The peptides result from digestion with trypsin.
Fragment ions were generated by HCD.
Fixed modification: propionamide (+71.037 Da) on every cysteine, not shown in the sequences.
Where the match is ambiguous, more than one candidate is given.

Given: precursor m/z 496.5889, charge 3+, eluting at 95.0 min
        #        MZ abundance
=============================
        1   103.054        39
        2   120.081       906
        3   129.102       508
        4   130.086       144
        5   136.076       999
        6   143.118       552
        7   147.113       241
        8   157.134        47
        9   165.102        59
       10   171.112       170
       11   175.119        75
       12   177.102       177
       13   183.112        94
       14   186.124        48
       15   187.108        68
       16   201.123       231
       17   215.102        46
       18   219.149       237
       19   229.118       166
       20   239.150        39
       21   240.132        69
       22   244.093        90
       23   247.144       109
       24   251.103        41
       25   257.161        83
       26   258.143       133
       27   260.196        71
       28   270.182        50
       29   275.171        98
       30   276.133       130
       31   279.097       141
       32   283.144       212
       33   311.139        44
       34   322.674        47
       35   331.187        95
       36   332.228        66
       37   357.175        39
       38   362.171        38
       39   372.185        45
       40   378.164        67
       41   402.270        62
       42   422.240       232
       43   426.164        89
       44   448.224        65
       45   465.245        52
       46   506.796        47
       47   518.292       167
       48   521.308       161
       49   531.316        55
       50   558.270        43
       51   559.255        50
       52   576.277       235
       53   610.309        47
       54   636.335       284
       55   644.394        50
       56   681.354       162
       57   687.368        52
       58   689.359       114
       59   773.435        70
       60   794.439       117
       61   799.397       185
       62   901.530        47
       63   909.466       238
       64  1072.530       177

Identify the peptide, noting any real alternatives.
GFKDQIYDVFQK, 99%

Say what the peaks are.
imm(Y) at 136.076, imm(F) at 120.081, y1-H2O at 129.102, y5 at 636.335, y1 at 147.113, VF-CO internal at 219.149, b5 at 576.277, y3 at 422.240, y6 at 799.397, a2 at 177.102, y4 at 521.308, y1-NH3 at 130.086, YD internal at 279.097, y2-NH3 at 258.143, FQ internal at 276.133, b6 at 689.359, VF internal at 247.144, y2 at 275.171, DQ internal at 244.093, y2-H2O at 257.161, DV-CO internal at 187.108, YDV internal at 378.164, b5-NH3 at 559.255, DV internal at 215.102, KDQ internal at 372.185, b5-H2O at 558.270, YD-CO internal at 251.103, DQI internal at 357.175, DVF internal at 362.171

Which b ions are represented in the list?
b5 and b6.

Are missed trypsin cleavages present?
Missed sites: 1, after K3.

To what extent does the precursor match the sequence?
theoretical_mz=496.5892; error=-0.5 ppm.

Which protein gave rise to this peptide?
RNA helicase (PANT1444_LOCUS18692, A0A6T7TRS1, Phaeocystis antarctica), residues 180 to 191; it is shared, with other genes numbering 1.